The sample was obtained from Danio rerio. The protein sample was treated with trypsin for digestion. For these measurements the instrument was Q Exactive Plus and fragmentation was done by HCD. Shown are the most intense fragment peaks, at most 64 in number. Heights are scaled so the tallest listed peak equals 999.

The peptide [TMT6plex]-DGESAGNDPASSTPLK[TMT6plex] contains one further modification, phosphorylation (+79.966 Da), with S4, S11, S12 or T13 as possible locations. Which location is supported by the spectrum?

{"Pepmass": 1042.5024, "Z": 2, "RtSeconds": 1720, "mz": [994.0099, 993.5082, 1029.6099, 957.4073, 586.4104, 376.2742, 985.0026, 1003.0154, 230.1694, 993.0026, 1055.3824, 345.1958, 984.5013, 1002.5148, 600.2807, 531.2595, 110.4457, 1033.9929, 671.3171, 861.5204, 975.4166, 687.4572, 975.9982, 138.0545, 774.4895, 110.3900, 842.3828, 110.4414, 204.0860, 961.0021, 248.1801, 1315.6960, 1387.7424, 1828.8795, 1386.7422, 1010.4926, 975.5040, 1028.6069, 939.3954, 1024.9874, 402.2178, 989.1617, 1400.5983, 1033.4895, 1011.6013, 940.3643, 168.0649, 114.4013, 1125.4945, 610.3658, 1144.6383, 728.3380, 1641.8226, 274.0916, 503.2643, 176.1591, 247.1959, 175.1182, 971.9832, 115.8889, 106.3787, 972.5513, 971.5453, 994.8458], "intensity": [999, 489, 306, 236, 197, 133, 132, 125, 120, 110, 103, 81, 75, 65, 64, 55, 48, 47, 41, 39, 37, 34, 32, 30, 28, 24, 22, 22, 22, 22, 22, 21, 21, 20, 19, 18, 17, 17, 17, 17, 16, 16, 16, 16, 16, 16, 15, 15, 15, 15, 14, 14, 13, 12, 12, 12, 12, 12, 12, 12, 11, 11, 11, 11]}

The site turns out to be S4: [TMT6plex]-DGES[Phospho]AGNDPASSTPLK[TMT6plex]. On the basis of y6 at 861.5204, y8 at 1029.6099 and b8 at 1055.3824, the site that fits is S4, not S11. Placement on S4 fits y6 at 861.5204, y8 at 1029.6099 and b8 at 1055.3824; placement on S12 does not. The modification must be on S4, not on T13, to fit y6 at 861.5204, y8 at 1029.6099 and b8 at 1055.3824.

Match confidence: 99%
Identified fragments: 230.1694 -> cleaved tag, 345.1958 -> b1, 376.2742 -> y1, 402.2178 -> b2, 503.2643 -> a3, 531.2595 -> b3, 586.4104 -> y3, 600.2807 -> b4-H3PO4, 671.3171 -> b5-H3PO4, 687.4572 -> y4, 728.3380 -> b6-H3PO4, 774.4895 -> y5, 842.3828 -> b7-H3PO4, 861.5204 -> y6, 940.3643 -> b7, 957.4073 -> b8-H3PO4, 993.5082 -> parent-H3PO4^2, 994.0099 -> parent-H3PO4^2 13C, 1011.6013 -> y8-H2O, 1029.6099 -> y8, 1033.4895 -> parent-H2O^2, 1033.9929 -> parent-NH3^2, 1055.3824 -> b8, 1125.4945 -> b10-H3PO4, 1144.6383 -> y9, 1315.6960 -> y11, 1386.7422 -> y12, 1387.7424 -> y12 13C, 1400.5983 -> b13-H3PO4, 1641.8226 -> y15-H3PO4